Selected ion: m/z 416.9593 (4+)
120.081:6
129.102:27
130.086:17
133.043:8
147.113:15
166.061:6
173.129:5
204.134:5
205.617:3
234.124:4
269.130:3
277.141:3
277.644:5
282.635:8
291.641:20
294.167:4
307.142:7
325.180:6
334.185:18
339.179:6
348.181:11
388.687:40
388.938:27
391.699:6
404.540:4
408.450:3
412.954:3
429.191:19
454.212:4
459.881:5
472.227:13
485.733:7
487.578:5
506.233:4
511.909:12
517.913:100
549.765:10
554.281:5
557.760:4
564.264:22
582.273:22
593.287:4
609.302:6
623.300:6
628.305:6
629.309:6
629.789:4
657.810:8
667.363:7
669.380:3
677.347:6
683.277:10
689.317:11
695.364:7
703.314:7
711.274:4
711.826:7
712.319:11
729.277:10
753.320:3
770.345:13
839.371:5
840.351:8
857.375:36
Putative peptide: IHRGSGSISC(cam)RFC(cam)K
Match confidence: 99%
Other possibilities: n/a
Mods: carbamidomethylation on C10 and carbamidomethylation on C13; Calculated mass: 1663.8035 Da; Error: +2.7 ppm; Bonds covered: 10 of 13; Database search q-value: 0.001; Taxon: Trichoplusia ni; Residues whose order the peaks leave open: G4-S5, G6-S7, C10-R11
Assigned peaks: 517.913 [y13+++]; 388.687 [y13++++]; 857.375 [y6]; 388.938 [y13++++ iso1]; 129.102 [y1-H2O]; 429.191 [y6++]; 130.086 [y1-NH3]; 147.113 [y1]; 472.227 [y12+++]; 770.345 [y5]; 348.181 [b7++]; 133.043 [imm. C(cam)]; 840.351 [y6-NH3]; 485.733 [y7++]; 695.364 [b7]; 667.363 [a7]; 307.142 [y2]; 339.179 [b7-H2O++]; 120.081 [imm. F]; 677.347 [b7-H2O]; 839.371 [y6-H2O]; 294.167 [int. HR]; 593.287 [y4-NH3]; 404.540 [b11+++]; 629.789 [y11++]; 454.212 [y3]; 557.760 [y9++]; 753.320 [y5-NH3]

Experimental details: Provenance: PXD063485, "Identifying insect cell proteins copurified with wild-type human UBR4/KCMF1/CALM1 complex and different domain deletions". The sample was obtained from Trichoplusia ni. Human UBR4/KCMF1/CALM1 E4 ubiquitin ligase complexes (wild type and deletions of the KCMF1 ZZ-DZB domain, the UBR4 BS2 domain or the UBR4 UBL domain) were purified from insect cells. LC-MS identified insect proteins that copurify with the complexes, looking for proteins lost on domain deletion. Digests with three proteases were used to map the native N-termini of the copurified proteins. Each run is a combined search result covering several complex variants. The sample: strain: High Five cells; material: purified recombinant human UBR4/KCMF1/CALM1 complex with copurified insect proteins; extract: HisTrap affinity and size-exclusion purification. Protease for the digest: trypsin. These are HCD spectra acquired on Orbitrap Exploris 480.